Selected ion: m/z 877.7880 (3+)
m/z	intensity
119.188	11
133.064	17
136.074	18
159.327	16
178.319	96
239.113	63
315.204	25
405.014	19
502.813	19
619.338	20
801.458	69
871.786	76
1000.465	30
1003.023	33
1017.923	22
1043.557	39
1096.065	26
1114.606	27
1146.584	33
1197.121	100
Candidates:
- THTTSVSSAQLYQLANQPGGFKPAK | 0.90
Share of listed intensity explained: 63%
Bond coverage: 7 of 24
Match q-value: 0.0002
Fragment matches:
ion	m/z
imm(Y)	136.074
b2	239.113
y3	315.204
y8	801.458
prec-H2O^3	871.786
b10	1000.465
y19^2	1003.023
y10	1043.557
y21^2	1096.065
y23^2	1197.121

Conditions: Species in the dataset: Yarrowia lipolytica and Rhodotorula toruloides. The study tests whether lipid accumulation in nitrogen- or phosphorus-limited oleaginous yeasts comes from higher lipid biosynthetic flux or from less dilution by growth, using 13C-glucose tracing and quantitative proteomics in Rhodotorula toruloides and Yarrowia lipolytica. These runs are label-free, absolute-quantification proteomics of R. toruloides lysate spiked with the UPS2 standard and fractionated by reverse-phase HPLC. The sample: strain: IFO0880; material: cells; method: label-free data-dependent acquisition, Orbitrap Fusion Lumos. Cleaved with trypsin. For these spectra the fragmentation method was HCD.